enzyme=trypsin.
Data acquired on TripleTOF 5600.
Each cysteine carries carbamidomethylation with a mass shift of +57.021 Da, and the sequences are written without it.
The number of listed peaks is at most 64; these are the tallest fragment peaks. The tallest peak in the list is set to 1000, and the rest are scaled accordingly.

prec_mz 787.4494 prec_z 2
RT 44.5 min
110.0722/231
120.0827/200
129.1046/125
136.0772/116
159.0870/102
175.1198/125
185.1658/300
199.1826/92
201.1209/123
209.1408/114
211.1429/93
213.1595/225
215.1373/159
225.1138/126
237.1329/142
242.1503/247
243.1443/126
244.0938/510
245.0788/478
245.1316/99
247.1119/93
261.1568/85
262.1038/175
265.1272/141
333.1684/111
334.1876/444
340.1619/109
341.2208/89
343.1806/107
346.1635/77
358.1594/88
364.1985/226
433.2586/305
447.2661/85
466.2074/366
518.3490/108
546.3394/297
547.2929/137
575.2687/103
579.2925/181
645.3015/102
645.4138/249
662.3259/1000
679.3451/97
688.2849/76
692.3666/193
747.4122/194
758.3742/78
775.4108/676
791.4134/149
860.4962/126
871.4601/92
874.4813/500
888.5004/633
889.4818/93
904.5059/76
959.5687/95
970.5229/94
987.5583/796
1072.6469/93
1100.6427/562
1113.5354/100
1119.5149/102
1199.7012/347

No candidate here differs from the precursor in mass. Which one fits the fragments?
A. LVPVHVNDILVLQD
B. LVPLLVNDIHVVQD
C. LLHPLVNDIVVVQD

Answer: A (LVPVHVNDILVLQD).

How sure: 99%
Fragment assignments:
* 110.0722 = imm(H)
* 185.1658 = a2
* 213.1595 = b2
* 244.0938 = y2-H2O
* 245.0788 = y2-NH3
* 262.1038 = y2
* 334.1876 = int PVH
* 341.2208 = int VLQ
* 358.1594 = y3-NH3
* 433.2586 = int VPVH
* 466.2074 = int HVND
* 546.3394 = b5
* 645.4138 = b6
* 662.3259 = int PVHVND
* 874.4813 = b8
* 959.5687 = a9
* 970.5229 = b9-NH3
* 987.5583 = b9
* 1072.6469 = a10
* 1100.6427 = b10
* 1199.7012 = b11